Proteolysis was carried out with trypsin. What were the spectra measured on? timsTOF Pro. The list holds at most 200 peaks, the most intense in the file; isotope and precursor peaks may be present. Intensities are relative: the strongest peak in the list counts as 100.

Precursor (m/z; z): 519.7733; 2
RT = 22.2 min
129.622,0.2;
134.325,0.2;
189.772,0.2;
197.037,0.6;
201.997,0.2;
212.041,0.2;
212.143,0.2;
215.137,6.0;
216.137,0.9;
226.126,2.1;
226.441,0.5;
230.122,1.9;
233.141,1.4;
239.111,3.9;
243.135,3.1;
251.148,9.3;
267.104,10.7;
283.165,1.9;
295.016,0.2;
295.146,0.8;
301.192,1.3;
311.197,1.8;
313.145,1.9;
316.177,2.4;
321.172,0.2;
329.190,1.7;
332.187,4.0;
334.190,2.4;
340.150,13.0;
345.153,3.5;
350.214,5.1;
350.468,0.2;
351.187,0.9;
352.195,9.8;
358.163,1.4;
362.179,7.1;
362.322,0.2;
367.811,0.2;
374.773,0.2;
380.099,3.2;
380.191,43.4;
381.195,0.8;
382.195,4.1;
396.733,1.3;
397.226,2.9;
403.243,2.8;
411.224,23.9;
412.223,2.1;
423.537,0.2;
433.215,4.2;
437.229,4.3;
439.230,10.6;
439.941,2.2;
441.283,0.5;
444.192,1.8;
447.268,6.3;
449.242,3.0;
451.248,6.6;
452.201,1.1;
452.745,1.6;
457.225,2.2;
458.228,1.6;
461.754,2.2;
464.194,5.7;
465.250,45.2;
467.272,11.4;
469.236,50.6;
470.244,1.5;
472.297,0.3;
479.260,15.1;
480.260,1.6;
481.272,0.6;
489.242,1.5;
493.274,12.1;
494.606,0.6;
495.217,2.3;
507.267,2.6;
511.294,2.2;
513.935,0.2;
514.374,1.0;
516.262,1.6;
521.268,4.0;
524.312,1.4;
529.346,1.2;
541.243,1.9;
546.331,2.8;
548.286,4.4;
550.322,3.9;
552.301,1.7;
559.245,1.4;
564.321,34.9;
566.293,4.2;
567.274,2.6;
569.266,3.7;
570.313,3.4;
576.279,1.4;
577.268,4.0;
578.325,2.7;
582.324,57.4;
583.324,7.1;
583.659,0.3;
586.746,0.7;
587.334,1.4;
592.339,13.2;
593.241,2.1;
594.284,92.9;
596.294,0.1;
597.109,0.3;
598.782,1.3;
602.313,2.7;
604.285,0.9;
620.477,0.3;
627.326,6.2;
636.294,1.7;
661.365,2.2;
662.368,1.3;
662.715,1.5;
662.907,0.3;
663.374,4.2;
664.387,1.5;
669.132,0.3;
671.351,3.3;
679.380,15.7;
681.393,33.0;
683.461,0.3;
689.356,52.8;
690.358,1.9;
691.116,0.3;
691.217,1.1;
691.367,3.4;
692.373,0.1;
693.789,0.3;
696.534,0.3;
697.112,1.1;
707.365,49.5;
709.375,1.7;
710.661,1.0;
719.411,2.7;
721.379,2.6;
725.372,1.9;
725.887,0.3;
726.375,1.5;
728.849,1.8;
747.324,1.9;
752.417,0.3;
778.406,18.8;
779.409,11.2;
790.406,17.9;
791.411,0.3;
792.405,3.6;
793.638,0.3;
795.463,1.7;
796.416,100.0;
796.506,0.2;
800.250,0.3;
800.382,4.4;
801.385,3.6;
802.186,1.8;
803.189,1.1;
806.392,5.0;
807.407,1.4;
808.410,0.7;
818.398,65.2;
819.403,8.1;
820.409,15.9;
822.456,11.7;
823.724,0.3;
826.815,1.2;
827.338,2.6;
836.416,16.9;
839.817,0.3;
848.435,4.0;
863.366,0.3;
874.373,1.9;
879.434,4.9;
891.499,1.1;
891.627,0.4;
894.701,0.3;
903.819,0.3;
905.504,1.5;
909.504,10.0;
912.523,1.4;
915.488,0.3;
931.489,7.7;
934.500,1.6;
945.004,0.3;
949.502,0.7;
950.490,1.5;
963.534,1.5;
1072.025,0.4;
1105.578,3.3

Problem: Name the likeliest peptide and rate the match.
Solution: {"ELDVLHELA": 0.99}

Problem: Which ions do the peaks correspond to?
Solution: 332.19 (y3), 469.24 (y4), 582.32 (y5), 681.39 (y6), 796.42 (y7), 909.50 (y8), 243.14 (b2), 358.16 (b3), 457.23 (b4), 570.31 (b5), 707.37 (b6), 836.42 (b7), 949.50 (b8), 564.32 (y5-H2O), 663.37 (y6-H2O), 778.41 (y7-H2O), 891.50 (y8-H2O), 340.15 (b3-H2O), 552.30 (b5-H2O), 689.36 (b6-H2O), 818.40 (b7-H2O), 931.49 (b8-H2O), 215.14 (a2), 679.38 (a6), 251.15 (LH internal), 362.18 (LHE-H2O internal), 380.19 (LHE internal), 479.26 (VLHE internal), 493.27 (LHEL internal), 381.20 (LHE internal isotope), 470.24 (y4 isotope), 480.26 (VLHE internal isotope), 583.32 (y5 isotope), 690.36 (b6-H2O isotope), 779.41 (y7-H2O isotope), 819.40 (b7-H2O isotope)

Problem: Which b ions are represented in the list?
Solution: b2, b3, b4, b5, b6, b7 and b8.